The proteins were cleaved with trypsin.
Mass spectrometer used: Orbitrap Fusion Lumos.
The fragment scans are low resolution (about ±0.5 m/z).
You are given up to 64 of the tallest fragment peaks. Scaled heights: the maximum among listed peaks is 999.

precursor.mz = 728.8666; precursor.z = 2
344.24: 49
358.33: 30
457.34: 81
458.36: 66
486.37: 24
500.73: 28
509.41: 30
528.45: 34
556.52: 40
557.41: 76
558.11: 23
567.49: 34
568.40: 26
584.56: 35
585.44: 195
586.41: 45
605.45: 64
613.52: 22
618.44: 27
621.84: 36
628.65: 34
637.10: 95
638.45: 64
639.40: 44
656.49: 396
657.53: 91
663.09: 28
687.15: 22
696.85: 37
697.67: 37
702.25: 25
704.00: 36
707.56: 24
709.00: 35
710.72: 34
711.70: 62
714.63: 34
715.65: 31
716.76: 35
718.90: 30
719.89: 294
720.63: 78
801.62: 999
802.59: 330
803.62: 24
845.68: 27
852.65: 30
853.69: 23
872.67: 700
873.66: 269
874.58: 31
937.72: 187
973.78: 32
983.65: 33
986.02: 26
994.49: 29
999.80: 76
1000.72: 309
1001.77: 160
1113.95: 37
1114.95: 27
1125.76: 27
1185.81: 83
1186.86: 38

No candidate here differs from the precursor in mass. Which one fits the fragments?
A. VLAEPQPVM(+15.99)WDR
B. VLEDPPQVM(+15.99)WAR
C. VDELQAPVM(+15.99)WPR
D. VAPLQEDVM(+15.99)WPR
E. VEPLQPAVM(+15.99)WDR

VDELQAPVM(+15.99)WPR (C).

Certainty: 0.99
Fragment assignments: 344.24 [b_3+]; 457.34 [b_4+]; 567.49 [b_5-H2O+]; 585.44 [b_5+]; 586.41 [b_5+ isotope]; 605.45 [y_4+]; 638.45 [b_6-H2O+]; 656.49 [b_6+]; 657.53 [b_6+ isotope]; 719.89 [parent-H2O++]; 801.62 [y_6+]; 802.59 [y_6+ isotope]; 852.65 [b_8+]; 872.67 [y_7+]; 873.66 [y_7+ isotope]; 983.65 [y_8-NH3+]; 999.80 [b_9+]; 1000.72 [y_8+]; 1001.77 [y_8+ isotope]; 1185.81 [b_10+]; 1186.86 [b_10+ isotope]